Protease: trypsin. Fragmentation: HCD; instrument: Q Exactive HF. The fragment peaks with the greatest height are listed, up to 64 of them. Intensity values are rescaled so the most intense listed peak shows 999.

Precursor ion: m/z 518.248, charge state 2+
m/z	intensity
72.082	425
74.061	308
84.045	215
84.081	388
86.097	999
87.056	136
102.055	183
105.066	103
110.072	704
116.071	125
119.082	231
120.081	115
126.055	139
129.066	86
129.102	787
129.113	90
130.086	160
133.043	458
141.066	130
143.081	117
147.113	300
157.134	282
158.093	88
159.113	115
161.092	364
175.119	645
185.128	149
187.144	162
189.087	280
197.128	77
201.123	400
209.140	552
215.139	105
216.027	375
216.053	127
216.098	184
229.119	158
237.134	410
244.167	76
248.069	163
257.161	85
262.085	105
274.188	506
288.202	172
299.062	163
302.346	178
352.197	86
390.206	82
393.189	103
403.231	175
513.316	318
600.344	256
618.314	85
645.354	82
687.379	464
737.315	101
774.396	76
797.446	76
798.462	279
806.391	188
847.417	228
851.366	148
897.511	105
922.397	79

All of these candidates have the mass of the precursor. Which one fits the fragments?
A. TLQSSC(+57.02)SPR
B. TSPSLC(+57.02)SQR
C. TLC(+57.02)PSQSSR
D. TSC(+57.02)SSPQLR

D, that is, TSC(+57.02)SSPQLR.

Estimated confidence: 0.99
What each peak is: 175.119: y1, 288.202: y2, 513.316: y4, 257.161: y4²⁺, 600.344: y5, 687.379: y6, 847.417: y7, 189.087: b2, 158.093: y1-NH3, 74.061: a1, 161.092: a2, 84.045: Q-NH3 immonium, 86.097: L/I immonium, 129.113: R immonium, 133.043: C(cam) immonium